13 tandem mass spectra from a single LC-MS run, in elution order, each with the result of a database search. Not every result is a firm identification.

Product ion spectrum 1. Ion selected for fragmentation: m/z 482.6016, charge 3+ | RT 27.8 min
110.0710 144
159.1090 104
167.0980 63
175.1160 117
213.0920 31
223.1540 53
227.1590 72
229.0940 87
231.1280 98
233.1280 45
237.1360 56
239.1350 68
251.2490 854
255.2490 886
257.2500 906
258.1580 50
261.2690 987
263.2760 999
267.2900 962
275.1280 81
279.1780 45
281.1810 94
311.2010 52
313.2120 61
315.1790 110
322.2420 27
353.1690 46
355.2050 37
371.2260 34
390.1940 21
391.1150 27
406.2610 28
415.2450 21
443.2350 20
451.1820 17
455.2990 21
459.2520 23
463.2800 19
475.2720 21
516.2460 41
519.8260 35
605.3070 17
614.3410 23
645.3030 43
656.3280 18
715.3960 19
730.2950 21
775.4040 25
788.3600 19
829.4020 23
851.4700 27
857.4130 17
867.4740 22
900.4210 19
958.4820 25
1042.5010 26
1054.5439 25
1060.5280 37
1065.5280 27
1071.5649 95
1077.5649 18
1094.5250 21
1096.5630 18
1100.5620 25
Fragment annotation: none
Plausible peptides: unassigned

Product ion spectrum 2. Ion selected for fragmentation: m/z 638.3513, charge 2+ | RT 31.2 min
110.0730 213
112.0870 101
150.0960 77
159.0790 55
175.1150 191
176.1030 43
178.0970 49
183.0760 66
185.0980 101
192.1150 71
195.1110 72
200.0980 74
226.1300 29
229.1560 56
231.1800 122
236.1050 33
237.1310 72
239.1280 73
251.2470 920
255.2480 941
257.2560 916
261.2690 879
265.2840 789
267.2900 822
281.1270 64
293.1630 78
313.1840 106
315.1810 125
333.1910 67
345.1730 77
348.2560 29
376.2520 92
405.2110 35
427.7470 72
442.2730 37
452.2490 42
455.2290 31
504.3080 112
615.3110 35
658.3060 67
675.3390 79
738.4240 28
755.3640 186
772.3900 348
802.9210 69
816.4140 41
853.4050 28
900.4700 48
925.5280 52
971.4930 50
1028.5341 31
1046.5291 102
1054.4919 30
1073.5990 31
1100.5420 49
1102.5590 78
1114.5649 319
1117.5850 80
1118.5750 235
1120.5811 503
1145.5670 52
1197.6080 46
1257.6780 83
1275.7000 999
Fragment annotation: y3+ +ASR = 333.1910, y7+ = 675.3390, y8+ +P = 772.3900, y9+ +Q = 900.4700, b1+ +[TMTpro]-A = 376.2520, b2+ +Q = 504.3080, y3-H2O+ = 315.1810, y5-H2O++ = 237.1310, y7-NH3+ = 658.3060, y8-NH3+ = 755.3640, a1+ = 348.2560, precursor+ = 1275.7000, R-NH3 immonium = 112.0870
Plausible peptides:
1. [TMTpro]-AQPPSSAASR [low]

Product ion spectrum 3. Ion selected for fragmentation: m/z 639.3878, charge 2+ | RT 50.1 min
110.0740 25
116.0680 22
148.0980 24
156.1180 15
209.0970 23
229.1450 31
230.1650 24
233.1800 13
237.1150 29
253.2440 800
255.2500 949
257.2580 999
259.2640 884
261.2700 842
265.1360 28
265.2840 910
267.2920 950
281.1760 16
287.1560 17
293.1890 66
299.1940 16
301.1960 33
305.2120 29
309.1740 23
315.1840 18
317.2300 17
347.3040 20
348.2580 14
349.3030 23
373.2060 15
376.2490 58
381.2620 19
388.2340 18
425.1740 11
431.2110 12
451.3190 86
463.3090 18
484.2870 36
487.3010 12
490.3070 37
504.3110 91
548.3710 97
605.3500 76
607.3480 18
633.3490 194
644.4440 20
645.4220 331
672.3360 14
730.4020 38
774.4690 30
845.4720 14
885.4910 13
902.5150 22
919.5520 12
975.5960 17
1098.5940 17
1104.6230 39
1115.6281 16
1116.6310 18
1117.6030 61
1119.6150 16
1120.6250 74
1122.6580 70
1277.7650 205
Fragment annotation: none
Plausible peptides: unknown

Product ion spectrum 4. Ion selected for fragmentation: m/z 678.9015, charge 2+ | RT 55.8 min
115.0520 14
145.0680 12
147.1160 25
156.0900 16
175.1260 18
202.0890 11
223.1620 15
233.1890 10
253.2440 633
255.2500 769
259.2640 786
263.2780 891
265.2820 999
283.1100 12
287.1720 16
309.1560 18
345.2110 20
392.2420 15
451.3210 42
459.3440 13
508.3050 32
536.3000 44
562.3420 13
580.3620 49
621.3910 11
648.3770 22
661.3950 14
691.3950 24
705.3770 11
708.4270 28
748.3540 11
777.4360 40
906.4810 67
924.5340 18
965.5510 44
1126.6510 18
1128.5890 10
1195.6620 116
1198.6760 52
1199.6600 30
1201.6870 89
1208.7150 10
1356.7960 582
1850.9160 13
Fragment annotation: y1+ +K[TMTpro] = 451.3210, y2+ +E = 580.3620, y3+ +Q = 708.4270, y6+ +GSL = 965.5510, b1+ +[TMTpro]-S = 392.2420, b3+ +GS = 536.3000, b5+ +LQ = 777.4360, b6+ +E = 906.4810, y2-H2O+ = 562.3420, y3-NH3+ = 691.3950, a3+ = 508.3050, precursor+ = 1356.7960
Plausible peptides:
1. [TMTpro]-SGSLQEK[TMTpro] [moderate]

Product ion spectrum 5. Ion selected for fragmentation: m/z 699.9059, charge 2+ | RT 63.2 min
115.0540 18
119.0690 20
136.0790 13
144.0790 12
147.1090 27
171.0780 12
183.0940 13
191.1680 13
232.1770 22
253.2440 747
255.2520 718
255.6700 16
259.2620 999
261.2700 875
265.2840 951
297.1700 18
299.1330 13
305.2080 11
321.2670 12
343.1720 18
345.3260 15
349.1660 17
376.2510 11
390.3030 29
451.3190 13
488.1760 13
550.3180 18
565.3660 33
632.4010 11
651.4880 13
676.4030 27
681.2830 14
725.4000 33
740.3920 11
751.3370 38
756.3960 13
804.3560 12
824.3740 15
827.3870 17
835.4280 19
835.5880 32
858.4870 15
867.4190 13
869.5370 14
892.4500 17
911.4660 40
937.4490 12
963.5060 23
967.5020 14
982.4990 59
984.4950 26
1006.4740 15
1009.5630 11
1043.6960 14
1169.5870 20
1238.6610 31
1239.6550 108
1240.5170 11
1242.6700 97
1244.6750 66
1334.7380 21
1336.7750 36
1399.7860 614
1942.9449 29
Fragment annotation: none
Plausible peptides: none found

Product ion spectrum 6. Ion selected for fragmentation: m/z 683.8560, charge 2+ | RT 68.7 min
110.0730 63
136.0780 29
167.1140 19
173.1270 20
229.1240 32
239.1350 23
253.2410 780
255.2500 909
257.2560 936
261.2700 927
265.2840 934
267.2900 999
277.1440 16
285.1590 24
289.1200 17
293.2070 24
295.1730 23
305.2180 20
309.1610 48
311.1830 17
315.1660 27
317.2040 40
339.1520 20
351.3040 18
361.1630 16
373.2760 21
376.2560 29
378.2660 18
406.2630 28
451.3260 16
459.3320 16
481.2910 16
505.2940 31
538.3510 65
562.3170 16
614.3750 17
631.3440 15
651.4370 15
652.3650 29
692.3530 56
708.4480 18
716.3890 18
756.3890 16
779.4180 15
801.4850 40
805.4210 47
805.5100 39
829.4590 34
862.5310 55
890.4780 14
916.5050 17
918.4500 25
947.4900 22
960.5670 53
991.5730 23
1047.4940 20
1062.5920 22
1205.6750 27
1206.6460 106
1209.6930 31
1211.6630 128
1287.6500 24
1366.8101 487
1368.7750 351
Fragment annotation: none
Plausible peptides: unassigned

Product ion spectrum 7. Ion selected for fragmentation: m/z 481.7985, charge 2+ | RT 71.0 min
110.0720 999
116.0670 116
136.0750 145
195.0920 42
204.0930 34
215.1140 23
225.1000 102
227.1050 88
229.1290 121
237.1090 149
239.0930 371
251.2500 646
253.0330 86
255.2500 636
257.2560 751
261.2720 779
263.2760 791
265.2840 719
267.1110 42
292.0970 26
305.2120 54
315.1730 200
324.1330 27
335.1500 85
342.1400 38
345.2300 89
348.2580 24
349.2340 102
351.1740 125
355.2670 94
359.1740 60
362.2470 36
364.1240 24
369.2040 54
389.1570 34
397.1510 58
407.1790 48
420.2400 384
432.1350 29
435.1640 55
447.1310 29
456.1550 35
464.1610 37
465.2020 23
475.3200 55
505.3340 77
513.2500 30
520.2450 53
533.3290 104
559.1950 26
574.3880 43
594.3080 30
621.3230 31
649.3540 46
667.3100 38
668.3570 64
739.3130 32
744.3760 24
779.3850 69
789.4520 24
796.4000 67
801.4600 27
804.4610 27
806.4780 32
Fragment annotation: none
Plausible peptides: no confident match

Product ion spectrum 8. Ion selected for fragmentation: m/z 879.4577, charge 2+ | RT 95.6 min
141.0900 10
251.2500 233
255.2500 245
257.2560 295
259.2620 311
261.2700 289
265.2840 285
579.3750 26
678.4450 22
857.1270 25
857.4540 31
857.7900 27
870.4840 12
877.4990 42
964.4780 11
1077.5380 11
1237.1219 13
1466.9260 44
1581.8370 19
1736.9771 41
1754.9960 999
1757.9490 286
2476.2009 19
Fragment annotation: none
Plausible peptides: not identified

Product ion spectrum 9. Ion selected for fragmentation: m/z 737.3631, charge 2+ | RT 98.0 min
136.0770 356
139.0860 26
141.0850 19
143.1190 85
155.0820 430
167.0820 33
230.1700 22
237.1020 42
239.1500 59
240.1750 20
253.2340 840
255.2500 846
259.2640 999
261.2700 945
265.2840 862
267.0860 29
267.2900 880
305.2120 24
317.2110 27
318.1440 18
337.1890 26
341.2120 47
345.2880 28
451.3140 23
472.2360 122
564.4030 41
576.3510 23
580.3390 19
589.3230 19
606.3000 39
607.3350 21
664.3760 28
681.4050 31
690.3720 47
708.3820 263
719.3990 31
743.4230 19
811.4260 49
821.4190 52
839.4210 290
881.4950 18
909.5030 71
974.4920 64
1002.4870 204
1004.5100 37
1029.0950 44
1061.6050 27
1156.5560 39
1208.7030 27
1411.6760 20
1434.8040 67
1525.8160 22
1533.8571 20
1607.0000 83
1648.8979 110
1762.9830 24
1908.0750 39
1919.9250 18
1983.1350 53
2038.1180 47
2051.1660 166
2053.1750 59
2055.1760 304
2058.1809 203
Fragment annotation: none
Plausible peptides: not identified

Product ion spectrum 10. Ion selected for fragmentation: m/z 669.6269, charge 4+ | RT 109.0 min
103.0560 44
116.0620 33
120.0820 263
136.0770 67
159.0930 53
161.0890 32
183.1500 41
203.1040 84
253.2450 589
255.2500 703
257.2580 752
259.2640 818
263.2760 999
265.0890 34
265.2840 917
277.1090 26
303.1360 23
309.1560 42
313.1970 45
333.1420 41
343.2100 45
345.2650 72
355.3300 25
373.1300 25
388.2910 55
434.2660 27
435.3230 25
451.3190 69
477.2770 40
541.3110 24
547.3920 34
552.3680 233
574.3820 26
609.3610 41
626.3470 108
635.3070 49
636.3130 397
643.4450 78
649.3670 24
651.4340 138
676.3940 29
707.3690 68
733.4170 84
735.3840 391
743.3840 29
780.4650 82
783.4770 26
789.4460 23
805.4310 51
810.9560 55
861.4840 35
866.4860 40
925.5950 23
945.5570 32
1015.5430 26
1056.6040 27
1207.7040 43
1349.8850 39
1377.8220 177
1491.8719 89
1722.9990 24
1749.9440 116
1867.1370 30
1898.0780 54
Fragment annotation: y1+ +K[TMTpro] = 451.3190, y2+ +T = 552.3680, y3+ +V = 651.4340, y4+ +E = 780.4650, y6+ +EF = 1056.6040, y9++ +K[TMTpro]NE = 866.4860, F immonium = 120.0820
Plausible peptides:
1. [TMTpro]-QSDVPLK[TMTpro]NEEFEVTK[TMTpro] [low]

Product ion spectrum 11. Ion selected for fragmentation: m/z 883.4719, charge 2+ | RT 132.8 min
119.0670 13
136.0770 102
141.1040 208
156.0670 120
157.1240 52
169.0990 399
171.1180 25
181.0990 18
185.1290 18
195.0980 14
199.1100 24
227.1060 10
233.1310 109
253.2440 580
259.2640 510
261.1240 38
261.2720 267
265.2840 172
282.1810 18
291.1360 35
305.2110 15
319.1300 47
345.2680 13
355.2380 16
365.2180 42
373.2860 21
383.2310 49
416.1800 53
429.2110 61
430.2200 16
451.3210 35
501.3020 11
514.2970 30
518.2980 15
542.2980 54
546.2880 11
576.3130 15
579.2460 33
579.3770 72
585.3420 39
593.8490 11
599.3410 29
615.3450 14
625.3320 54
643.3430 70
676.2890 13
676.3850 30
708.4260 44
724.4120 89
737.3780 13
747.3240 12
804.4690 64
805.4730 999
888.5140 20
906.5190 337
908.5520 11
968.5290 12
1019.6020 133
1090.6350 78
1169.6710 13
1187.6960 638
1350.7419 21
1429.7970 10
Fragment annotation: none
Plausible peptides: not identified

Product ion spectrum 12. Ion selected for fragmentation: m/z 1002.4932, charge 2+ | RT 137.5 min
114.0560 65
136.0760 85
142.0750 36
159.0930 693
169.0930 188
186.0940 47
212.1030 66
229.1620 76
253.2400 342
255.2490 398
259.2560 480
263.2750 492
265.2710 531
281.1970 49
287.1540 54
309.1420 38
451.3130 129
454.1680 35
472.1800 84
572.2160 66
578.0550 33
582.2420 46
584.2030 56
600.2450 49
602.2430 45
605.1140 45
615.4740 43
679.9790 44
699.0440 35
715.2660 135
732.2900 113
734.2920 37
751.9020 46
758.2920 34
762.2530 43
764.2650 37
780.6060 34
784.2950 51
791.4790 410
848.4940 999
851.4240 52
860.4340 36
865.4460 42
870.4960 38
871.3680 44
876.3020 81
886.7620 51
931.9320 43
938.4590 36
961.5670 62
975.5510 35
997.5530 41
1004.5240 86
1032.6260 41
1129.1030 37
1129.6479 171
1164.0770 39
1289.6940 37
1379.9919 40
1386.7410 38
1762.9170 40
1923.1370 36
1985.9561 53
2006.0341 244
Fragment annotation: y1+ +K[TMTpro] = 451.3130, y4+ +PGW = 791.4790, y5+ +G = 848.4940, y6+ +L = 961.5670, y7+ +A = 1032.6260, y8+ +P = 1129.6479, y9+ +C[Carbamidomethyl] = 1289.6940, b1+ +[Acetyl]-A = 114.0560, b4+ +GDW = 472.1800, b5+ +Q = 600.2450, b6+ +D = 715.2660, y10-H2O+ = 1386.7410, y12-NH3++ = 851.4240, b4-H2O+ = 454.1680, b5-H2O+ = 582.2420, int GPG = 212.1030, W immonium = 159.0930
Plausible peptides:
1. [Acetyl]-AGDWQDC[Carbamidomethyl]PALGPGWK[TMTpro] [high]

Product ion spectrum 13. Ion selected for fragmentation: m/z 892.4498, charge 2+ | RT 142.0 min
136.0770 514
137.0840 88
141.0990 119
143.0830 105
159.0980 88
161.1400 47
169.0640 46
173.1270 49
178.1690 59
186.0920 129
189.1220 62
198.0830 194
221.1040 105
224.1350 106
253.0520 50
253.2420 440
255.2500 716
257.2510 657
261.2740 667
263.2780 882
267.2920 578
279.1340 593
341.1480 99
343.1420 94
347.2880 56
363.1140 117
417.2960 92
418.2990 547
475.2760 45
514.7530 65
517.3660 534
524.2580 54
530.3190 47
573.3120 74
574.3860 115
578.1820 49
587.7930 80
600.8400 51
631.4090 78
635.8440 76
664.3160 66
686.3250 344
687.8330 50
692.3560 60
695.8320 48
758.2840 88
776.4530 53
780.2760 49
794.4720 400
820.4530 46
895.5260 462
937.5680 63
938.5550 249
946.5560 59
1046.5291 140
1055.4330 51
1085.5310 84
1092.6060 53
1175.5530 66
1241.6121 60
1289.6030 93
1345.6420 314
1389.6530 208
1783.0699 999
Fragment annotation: none
Plausible peptides: unidentified

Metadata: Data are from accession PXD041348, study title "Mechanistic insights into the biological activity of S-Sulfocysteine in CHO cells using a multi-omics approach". The biological source of the sample is Cricetulus griseus. Experimental condition: run type: fraction series; strain: CHO-K1 GS; material: cells; extract: tryptic peptides, high pH reversed-phase fraction; fraction: fraction 2. Protease: trypsin. Mass spectrometer used: timsTOF Pro.